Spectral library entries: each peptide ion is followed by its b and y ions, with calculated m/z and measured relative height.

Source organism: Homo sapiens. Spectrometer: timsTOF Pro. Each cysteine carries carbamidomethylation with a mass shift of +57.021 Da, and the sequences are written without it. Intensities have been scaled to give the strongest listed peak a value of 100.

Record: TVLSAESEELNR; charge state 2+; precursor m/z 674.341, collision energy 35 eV
201.123	73	b2
314.207	77	b3
531.289	45	y4
660.331	100	y5
747.363	70	y6
876.406	69	y7
947.443	45	y8
1034.475	56	y9
1147.559	63	y10

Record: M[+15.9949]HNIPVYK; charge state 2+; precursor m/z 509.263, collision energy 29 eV
310.176	67	y2
399.145	74	b3
506.297	70	y4
512.229	74	b4
609.281	100	b5
619.381	40	y5
708.350	73	b6
733.424	69	y6

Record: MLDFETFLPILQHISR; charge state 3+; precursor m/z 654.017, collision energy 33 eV
245.132	70	b2
360.159	61	b3
482.290	68	y8(2+)
507.227	26	b4
512.294	59	y4
538.832	43	y9(2+)
612.367	93	y10(2+)
640.353	59	y5
753.437	100	y6
800.946	81	y13(2+)
866.521	43	y7
915.001	14	y15(2+)
963.573	48	y8
1076.657	46	y9
1094.523	56	b9
1207.607	39	b10
1223.726	43	y10
1324.774	46	y11

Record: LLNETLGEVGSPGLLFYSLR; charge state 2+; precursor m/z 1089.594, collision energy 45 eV
470.261	70	b4
538.298	62	y4
571.309	85	b5
684.393	51	b6
685.367	100	y5
741.414	43	b7
870.457	50	b8
969.525	58	b9
1026.547	30	b10
1065.609	19	y9
1113.579	33	b11
1152.641	49	y10
1209.663	60	y11
1210.631	15	b12
1308.731	46	y12
1494.795	47	y14

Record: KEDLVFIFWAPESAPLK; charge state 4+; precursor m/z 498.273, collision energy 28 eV
258.145	65	b2
357.250	10	y3
371.211	65	y7(2+)
373.172	53	b3
428.287	39	y4
486.256	49	b4
515.319	52	y5
585.324	71	b5
644.361	46	y6
732.393	46	b6
741.414	100	y7
812.451	34	y8
845.477	31	b7
992.545	64	b8
1145.599	38	y10
1178.625	35	b9
1249.662	29	b10

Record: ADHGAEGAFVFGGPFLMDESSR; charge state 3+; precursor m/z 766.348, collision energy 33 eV
381.152	90	b4
428.683	63	b9(2+)
541.253	54	y9(2+)
569.763	95	y10(2+)
581.231	75	b6
593.253	86	y5
598.274	83	y11(2+)
608.773	13	b13(2+)
638.253	32	b7
671.808	100	y12(2+)
709.290	49	b8
721.343	62	y13(2+)
724.293	76	y6
730.833	63	b15(2+)
837.377	85	y7
852.896	56	b17(2+)
856.358	94	b9
955.427	94	b10
984.445	60	y8
1081.498	24	y9
1102.495	46	b11
1138.520	24	y10
1159.517	29	b12
1195.541	67	y11

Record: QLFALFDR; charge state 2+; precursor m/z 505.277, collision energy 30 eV
242.150	50	b2
389.218	36	b3
437.214	26	y3
460.255	31	b4
550.298	20	y4
621.336	34	y5
768.404	100	y6
881.488	21	y7

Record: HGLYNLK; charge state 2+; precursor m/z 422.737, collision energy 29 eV
260.197	26	y2
308.172	100	b3
374.240	31	y3
471.235	33	b4
537.303	18	y4
585.278	44	b5
698.362	31	b6
707.409	47	y6

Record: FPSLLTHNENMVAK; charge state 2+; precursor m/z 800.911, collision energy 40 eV
218.150	45	y2
317.218	49	y3
332.160	69	b3
445.245	61	b4
448.259	36	y4
558.329	45	b5
562.302	40	y5
659.376	39	b6
691.344	61	y6
796.435	38	b7
805.387	88	y7
910.478	38	b8
942.446	32	y8
1039.521	38	b9
1043.494	100	y9
1153.564	36	b10
1156.578	92	y10
1269.662	44	y11
1284.604	36	b11
1356.694	35	y12
1383.673	16	b12
1454.710	28	b13

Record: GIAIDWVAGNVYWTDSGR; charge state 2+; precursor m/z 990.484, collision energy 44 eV
319.172	73	y3
355.234	59	b4
434.199	41	y4
470.261	25	b5
535.247	100	y5
656.340	100	b6
721.326	78	y6
755.409	49	b7
826.446	30	b8
883.467	23	b9
884.390	54	y7
983.458	38	y8
997.510	38	b10
1096.579	42	b11
1097.501	41	y9
1154.522	43	y10
1225.560	42	y11
1324.628	36	y12
1510.707	22	y13
1625.734	17	y14